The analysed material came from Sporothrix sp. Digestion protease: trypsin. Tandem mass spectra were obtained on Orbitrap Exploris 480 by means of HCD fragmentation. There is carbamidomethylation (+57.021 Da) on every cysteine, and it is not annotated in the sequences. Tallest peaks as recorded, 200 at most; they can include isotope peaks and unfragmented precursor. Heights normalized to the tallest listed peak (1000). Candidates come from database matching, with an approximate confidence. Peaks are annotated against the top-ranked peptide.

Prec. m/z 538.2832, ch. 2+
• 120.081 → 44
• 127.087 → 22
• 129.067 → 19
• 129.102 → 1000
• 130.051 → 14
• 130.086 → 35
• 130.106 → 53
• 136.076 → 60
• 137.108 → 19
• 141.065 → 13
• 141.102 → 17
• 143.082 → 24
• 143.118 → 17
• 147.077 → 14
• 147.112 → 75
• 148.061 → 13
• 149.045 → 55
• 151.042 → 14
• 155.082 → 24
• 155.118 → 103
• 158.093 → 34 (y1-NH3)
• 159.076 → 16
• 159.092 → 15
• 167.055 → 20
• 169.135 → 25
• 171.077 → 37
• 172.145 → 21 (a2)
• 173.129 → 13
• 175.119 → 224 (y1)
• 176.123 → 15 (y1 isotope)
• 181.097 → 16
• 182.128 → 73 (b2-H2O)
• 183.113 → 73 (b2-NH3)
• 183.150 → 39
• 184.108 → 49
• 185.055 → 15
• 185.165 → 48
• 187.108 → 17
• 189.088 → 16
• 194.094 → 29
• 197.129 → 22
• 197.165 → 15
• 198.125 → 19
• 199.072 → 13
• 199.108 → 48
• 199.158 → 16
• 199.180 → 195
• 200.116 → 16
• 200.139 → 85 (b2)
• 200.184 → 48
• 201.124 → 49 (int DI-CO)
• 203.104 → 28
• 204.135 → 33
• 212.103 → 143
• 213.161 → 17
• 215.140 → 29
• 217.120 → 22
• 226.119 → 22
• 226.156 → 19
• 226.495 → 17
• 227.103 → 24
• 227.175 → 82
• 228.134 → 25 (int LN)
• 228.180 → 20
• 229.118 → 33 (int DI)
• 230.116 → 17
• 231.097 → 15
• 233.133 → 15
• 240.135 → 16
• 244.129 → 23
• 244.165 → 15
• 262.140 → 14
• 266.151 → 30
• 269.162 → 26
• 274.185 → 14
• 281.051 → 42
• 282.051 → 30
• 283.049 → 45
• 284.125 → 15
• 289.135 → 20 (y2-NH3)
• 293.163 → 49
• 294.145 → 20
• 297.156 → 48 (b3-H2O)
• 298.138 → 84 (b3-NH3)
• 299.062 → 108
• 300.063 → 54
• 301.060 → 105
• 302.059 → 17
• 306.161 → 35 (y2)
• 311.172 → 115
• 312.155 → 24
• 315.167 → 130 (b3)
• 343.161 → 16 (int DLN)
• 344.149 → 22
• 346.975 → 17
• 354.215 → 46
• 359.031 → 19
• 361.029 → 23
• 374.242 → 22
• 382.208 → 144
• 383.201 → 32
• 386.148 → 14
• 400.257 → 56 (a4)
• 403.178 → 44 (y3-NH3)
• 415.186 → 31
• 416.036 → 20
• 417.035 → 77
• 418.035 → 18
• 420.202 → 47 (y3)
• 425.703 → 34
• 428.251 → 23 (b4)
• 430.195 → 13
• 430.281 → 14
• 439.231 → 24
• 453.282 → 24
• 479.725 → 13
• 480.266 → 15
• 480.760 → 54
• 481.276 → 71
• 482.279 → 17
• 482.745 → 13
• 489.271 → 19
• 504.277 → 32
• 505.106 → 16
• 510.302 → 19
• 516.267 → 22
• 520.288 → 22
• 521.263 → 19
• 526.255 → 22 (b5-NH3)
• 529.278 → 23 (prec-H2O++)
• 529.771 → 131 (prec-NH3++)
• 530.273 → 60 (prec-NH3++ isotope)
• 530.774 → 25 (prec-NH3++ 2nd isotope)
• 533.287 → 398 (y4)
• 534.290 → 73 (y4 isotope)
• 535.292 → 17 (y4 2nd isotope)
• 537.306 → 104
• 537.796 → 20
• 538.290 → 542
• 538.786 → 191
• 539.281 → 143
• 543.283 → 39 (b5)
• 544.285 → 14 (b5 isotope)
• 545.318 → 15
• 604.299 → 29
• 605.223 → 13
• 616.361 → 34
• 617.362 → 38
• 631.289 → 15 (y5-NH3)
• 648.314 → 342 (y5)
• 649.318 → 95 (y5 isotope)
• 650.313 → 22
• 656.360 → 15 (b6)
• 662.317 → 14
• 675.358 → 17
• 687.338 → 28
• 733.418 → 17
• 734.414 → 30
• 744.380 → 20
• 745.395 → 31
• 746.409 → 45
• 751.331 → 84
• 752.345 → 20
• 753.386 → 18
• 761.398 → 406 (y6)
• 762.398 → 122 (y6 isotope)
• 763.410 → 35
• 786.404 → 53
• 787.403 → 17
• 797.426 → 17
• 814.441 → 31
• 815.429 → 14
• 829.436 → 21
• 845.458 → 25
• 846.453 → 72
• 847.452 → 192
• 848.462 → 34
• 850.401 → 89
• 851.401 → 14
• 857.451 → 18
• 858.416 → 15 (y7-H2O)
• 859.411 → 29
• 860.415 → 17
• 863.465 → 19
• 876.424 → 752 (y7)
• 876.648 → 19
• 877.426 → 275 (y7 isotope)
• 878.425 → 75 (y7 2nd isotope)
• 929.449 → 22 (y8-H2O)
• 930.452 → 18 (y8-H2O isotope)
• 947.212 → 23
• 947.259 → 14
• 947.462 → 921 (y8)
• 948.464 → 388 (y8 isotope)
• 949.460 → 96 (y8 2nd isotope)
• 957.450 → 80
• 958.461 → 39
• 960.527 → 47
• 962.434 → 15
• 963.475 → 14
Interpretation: KADIDLNMR, probability 99%
Calculated monoisotopic mass: 1074.5492 Da; Intensity explained: 44%; Bonds covered: 8 of 8; Precursor neutral mass: 1074.552 Da